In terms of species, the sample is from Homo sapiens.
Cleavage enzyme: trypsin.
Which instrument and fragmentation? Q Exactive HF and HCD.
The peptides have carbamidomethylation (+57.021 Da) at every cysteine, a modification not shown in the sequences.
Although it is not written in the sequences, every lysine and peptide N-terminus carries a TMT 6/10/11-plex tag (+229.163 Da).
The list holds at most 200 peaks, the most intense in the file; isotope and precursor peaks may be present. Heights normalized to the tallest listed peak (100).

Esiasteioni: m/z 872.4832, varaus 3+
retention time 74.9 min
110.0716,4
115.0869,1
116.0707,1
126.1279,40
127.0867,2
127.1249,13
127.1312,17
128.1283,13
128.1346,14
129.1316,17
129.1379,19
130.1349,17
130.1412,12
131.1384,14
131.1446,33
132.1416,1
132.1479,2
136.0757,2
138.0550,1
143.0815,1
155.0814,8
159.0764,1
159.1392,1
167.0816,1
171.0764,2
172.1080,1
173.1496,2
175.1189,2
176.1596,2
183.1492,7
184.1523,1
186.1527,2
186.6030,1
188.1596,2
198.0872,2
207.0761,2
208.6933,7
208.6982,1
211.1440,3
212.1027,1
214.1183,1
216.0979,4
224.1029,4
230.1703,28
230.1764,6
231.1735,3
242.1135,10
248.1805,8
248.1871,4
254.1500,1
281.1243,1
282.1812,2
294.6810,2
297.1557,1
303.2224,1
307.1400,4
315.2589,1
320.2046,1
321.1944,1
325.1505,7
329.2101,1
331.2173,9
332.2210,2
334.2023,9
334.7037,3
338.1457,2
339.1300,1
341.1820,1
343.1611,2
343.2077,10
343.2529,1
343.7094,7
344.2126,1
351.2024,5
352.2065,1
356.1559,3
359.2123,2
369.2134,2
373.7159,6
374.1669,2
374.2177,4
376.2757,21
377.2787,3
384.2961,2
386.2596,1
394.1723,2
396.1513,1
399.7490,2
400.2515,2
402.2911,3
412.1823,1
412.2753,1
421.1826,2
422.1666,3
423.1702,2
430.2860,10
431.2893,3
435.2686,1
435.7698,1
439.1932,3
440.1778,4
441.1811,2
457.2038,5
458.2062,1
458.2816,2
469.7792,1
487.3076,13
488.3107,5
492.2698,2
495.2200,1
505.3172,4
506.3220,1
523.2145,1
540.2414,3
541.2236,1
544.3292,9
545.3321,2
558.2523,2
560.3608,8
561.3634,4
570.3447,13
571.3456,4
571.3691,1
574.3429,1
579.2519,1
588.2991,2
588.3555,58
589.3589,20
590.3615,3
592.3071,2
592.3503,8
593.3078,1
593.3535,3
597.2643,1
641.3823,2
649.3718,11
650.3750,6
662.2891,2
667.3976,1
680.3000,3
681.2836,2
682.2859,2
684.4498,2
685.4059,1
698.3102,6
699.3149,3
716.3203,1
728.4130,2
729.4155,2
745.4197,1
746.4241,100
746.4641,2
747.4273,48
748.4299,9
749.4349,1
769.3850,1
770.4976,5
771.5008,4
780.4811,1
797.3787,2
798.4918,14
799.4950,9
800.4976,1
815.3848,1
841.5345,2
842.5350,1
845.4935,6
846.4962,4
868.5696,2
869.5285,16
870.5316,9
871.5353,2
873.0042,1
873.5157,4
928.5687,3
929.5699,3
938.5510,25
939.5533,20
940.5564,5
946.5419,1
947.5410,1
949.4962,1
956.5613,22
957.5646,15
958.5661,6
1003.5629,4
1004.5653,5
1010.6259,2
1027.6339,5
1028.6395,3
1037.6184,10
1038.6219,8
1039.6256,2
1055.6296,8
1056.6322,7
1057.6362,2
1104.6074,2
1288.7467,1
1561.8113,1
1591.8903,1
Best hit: TVGTPIASVPGSTNTGTVPGSEK (0.99)
Mods: only the fixed ones | Chemical formula: C107[13C]8H193N27[15N]2O39 | Precursor error: +2.2 ppm | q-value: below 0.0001 | Protein's organism: Homo sapiens
Assigned peaks:
376.2757  y(1)
505.3172  y(2)
592.3503  y(3)
649.3718  y(4)
746.4241  y(5)
373.7159  y(5)++
845.4935  y(6)
946.5419  y(7)
1003.5629  y(8)
1104.6074  y(9)
331.2173  b(1)
430.2860  b(2)
487.3076  b(3)
588.3555  b(4)
685.4059  b(5)
798.4918  b(6)
869.5285  b(7)
956.5613  b(8)
1055.6296  b(9)
574.3429  y(3)-H2O
728.4130  y(5)-H2O
412.2753  b(2)-H2O
570.3447  b(4)-H2O
667.3976  b(5)-H2O
780.4811  b(6)-H2O
938.5510  b(8)-H2O
1037.6184  b(9)-H2O
303.2224  a(1)
402.2911  a(2)
560.3608  a(4)
770.4976  a(6)
841.5345  a(7)
928.5687  a(8)
1027.6339  a(9)
127.0867  internal PG-CO
155.0814  internal PG
159.0764  internal GT
183.1492  internal PI-CO
198.0872  internal TN-H2O
211.1440  internal PI
216.0979  internal TN
224.1029  internal PGS-H2O
242.1135  internal PGS
254.1500  internal VPG
282.1812  internal PIA
341.1820  internal SVPG
343.1611  internal PGST
369.2134  internal GTPI
374.1669  internal TNTG
457.2038  internal PGSTN
558.2523  internal PGSTNT
230.1703  tag ion
126.1279  reporter ion
127.1249  reporter ion
127.1312  reporter ion
128.1283  reporter ion
128.1346  reporter ion
129.1316  reporter ion
129.1379  reporter ion
130.1349  reporter ion
130.1412  reporter ion
131.1384  reporter ion
131.1446  reporter ion
132.1416  reporter ion M+1
132.1479  reporter ion M+1
184.1523  internal PI-CO M+1
231.1735  tag ion M+1
332.2210  b(1) M+1
374.2177  y(5)++ M+1
377.2787  y(1) M+1
431.2893  b(2) M+1
458.2062  internal PGSTN M+1
488.3107  b(3) M+1
506.3220  y(2) M+1
561.3634  a(4) M+1
571.3456  b(4)-H2O M+1
589.3589  b(4) M+1
590.3615  b(4) M+2
593.3535  y(3) M+1
650.3750  y(4) M+1
729.4155  y(5)-H2O M+1
747.4273  y(5) M+1
748.4299  y(5) M+2
749.4349  y(5) M+3
771.5008  a(6) M+1
799.4950  b(6) M+1
800.4976  b(6) M+2
842.5350  a(7) M+1
846.4962  y(6) M+1
870.5316  b(7) M+1
871.5353  b(7) M+2
929.5699  a(8) M+1
939.5533  b(8)-H2O M+1
940.5564  b(8)-H2O M+2
947.5410  y(7) M+1
957.5646  b(8) M+1
958.5661  b(8) M+2
1004.5653  y(8) M+1
1028.6395  a(9) M+1
1038.6219  b(9)-H2O M+1
1039.6256  b(9)-H2O M+2
1056.6322  b(9) M+1
1057.6362  b(9) M+2